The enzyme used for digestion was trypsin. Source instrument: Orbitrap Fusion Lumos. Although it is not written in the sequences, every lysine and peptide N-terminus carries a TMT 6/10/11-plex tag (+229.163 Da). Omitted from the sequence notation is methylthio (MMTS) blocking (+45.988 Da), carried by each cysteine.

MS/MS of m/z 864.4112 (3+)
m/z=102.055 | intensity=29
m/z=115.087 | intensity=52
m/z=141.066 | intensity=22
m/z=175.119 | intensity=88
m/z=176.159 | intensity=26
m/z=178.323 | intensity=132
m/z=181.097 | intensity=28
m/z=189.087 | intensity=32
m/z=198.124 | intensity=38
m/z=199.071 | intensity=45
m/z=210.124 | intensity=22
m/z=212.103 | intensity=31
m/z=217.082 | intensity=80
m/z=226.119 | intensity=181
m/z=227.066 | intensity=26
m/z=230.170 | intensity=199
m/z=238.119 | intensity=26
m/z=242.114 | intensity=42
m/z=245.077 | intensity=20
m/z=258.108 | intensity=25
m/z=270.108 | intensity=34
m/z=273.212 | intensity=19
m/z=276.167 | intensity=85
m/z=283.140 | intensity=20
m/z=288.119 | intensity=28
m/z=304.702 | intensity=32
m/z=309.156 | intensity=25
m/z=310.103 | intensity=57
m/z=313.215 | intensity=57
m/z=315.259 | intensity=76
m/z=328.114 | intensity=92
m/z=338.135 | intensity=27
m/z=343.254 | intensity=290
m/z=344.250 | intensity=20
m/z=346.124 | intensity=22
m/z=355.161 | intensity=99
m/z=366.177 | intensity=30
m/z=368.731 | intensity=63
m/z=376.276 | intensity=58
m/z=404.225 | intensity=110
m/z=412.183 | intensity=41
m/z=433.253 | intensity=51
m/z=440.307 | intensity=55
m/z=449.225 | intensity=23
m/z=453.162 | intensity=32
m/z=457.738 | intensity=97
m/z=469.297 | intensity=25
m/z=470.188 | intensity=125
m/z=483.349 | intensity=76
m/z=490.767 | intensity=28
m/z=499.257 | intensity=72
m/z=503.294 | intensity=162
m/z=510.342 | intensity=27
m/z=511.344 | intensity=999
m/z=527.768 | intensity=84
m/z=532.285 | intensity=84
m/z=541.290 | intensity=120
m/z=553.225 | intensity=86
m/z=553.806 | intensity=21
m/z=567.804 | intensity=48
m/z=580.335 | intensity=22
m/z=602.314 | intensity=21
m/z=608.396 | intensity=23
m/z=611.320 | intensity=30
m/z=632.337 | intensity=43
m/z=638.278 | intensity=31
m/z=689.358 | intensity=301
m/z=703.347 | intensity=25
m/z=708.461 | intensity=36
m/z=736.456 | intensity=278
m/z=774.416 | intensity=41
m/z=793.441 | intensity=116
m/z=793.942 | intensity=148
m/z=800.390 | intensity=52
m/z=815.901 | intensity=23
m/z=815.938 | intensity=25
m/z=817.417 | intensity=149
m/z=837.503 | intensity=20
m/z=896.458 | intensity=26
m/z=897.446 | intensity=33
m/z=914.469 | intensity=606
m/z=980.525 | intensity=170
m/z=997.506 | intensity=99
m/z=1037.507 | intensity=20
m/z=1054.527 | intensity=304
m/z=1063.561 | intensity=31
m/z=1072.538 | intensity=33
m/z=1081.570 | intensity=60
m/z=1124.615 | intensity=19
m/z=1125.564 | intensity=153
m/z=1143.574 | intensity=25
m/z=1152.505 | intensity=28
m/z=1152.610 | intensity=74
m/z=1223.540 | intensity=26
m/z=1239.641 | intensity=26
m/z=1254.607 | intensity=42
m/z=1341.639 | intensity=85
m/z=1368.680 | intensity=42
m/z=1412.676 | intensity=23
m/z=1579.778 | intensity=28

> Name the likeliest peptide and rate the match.
1. LPAPQEDTASEAGT[Phospho]PQGEVQTR	0.99

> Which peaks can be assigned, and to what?
175.12 y1
276.17 y2
404.23 y3
503.29 y4
632.34 y5
689.36 y6
817.42 y7
914.47 y8
457.74 y8^2+
1152.51 y10
1223.54 y11
343.25 b1
440.31 b2
511.34 b3
608.40 b4
736.46 b5
980.53 b7
1081.57 b8
1152.61 b9
1239.64 b10
1368.68 b11
800.39 y7-NH3
896.46 y8-H2O
897.45 y8-NH3
449.23 y8-NH3^2+
997.51 y9-H3PO4
499.26 y9-H3PO4^2+
1054.53 y10-H3PO4
527.77 y10-H3PO4^2+
1125.56 y11-H3PO4
1254.61 y12-H3PO4
1341.64 y13-H3PO4
1412.68 y14-H3PO4
1063.56 b8-H2O
1579.78 b14-H3PO4
315.26 a1
483.35 a3
708.46 a5
1124.62 a9
189.09 internal DT-CO
198.12 internal PQ-CO
199.07 internal DT-H2O
217.08 internal DT
226.12 internal PQ
227.07 internal ED-H2O
245.08 internal ED
258.11 internal QE
270.11 internal DTA-H2O
283.14 internal PQG
288.12 internal DTA
328.11 internal EDT-H2O
346.12 internal EDT
355.16 internal PQE
412.18 internal PQGE
470.19 internal PQED
638.28 internal PAPQED
102.06 imm(E)
230.17 cleaved tag

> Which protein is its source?
RNA-binding protein Raly (Raly, Q64012), residues 261 to 282.

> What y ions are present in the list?
y1, y2, y3, y4, y5, y6, y7, y8, y10 and y11.